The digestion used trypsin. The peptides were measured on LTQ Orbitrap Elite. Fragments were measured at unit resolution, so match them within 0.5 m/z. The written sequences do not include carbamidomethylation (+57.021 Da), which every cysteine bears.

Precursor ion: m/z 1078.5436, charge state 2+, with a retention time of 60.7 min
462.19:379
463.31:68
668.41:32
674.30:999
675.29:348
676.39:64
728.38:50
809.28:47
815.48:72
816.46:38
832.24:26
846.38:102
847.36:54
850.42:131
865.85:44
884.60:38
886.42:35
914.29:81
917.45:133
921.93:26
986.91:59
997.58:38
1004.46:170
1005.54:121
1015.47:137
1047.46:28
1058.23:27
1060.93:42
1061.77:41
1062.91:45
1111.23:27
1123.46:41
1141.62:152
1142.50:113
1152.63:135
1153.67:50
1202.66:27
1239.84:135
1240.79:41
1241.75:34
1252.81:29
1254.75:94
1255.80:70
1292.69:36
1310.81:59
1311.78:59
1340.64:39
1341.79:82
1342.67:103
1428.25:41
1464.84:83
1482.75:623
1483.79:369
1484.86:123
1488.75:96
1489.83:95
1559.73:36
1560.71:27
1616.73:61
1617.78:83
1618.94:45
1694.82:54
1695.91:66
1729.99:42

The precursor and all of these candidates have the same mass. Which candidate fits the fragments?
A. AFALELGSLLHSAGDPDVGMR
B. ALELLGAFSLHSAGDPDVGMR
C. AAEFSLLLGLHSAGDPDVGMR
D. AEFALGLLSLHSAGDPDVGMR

Choice B, ALELLGAFSLHSAGDPDVGMR.

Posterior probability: 99%
Assigned peaks: 462.19 is y4, 463.31 is y4 M+1, 668.41 is b7, 674.30 is y6, 675.29 is y6 M+1, 815.48 is b8, 816.46 is b8 M+1, 846.38 is y8, 847.36 is y8 M+1, 884.60 is b9-18, 917.45 is y9, 921.93 is y18(2+), 997.58 is b10-18, 1004.46 is y10, 1005.54 is y10 M+1, 1015.47 is b10, 1123.46 is y11-18, 1141.62 is y11, 1142.50 is y11 M+1, 1152.63 is b11, 1153.67 is b11 M+1, 1239.84 is b12, 1240.79 is b12 M+1, 1254.75 is y12, 1255.80 is y12 M+1, 1292.69 is b13-18, 1310.81 is b13, 1311.78 is b13 M+1, 1341.79 is y13, 1464.84 is b15-18, 1482.75 is b15, 1483.79 is b15 M+1, 1488.75 is y14, 1489.83 is y14 M+1, 1559.73 is y15, 1560.71 is y15 M+1, 1616.73 is y16, 1694.82 is b17, 1695.91 is b17 M+1, 1729.99 is y17